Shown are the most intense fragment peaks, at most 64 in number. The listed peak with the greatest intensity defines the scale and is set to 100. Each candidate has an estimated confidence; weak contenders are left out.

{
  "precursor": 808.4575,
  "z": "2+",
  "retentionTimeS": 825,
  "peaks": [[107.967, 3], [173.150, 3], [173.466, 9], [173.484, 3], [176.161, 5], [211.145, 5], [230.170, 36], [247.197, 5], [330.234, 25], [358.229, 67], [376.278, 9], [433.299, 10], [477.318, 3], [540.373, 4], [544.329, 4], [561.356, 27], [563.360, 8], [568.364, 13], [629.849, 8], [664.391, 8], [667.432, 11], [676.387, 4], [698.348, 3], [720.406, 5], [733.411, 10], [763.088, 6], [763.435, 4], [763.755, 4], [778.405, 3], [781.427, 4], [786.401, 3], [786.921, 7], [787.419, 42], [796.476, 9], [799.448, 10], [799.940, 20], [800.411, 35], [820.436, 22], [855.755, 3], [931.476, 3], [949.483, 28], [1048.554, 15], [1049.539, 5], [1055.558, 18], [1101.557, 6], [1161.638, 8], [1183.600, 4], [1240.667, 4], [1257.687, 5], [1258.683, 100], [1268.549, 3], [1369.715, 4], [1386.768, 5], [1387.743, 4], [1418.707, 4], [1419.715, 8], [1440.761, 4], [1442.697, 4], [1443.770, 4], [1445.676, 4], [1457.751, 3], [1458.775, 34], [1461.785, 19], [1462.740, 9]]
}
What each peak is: y10 (1258.683); b1 (358.229); cleaved tag (230.170); y7 (949.483); y3 (561.356); a1 (330.234); y6 (820.436); precursor-17(2+) (799.940); b8 (1055.558); y8 (1048.554); b3 (568.364); b4 (667.432); y2 (433.299); y5 (733.411); precursor-18(2+) (799.448); b5 (796.476); y1 (376.278); y10(2+) (629.849); y9 (1161.638); int PL (211.145); y4 (676.387); y10-18 (1240.667); b9 (1183.600); y3-17 (544.329); a3 (540.373); y7-18 (931.476)
Candidate: [+229.1629]-QPLVESGDQGK[+229.1629]
P(correct): 0.99
Other contenders: none close
Calculated mass: 1614.8983 Da; Explained intensity: 62%; Cleavages seen: 10 of 10; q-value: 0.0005; Taxon: Chlamydomonas reinhardtii; Precursor neutral mass: 1614.900 Da; Residues the ladder does not order: none

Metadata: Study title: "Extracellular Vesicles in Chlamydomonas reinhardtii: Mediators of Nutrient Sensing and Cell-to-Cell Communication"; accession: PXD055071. Taxonomy: Chlamydomonas reinhardtii. Experimental condition: material: extracellular vesicles from culture medium. Proteolytic enzyme: trypsin. Fragmentation by HCD; spectra measured on Orbitrap Fusion.